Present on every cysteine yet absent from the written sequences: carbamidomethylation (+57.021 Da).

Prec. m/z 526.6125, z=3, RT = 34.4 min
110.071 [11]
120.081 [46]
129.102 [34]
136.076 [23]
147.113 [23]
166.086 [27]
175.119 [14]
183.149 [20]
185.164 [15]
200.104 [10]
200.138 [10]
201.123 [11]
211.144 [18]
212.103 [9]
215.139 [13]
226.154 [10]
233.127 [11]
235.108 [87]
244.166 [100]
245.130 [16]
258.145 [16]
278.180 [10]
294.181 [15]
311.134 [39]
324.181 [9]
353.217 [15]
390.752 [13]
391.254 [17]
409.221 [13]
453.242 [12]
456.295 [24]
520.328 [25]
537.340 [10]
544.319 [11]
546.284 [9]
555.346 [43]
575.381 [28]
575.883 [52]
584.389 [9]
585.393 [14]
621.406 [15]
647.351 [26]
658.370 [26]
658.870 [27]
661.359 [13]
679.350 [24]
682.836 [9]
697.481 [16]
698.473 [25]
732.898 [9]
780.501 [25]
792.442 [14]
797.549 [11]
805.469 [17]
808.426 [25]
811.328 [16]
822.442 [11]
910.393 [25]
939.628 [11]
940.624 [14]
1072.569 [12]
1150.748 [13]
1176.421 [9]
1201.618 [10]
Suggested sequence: DFSM[Oxidation]ADKVLPTIPK (90%)
PTMs: oxidation on M4; Elemental formula: C71H116N16O22S; Mass error: -0.9 ppm; Intensity explained: 35%; Bonds covered: 6 of 13; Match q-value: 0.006; Residues whose order the peaks leave open: D1-F2, S3-K7, P10-I12
Peak labels:
- 120.081: imm. F
- 129.102: y1-H2O
- 147.113: y1
- 226.154: y2-H2O
- 235.108: a2
- 244.166: y2
- 278.180: y5++
- 537.340: y5-H2O
- 555.346: y5
- 658.370: y12++
- 658.870: y12++ iso1
- 811.328: b7
- 910.393: b8

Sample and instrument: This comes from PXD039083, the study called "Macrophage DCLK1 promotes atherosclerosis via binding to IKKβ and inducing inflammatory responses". Organism(s): Homo sapiens. The sample: strain: HEK293T; material: cell lysate immunoprecipitate; genotype: Flag-DCLK1 overexpression; extract: co-immunoprecipitation. Enzyme: trypsin. Which instrument and fragmentation? Q Exactive Plus and HCD.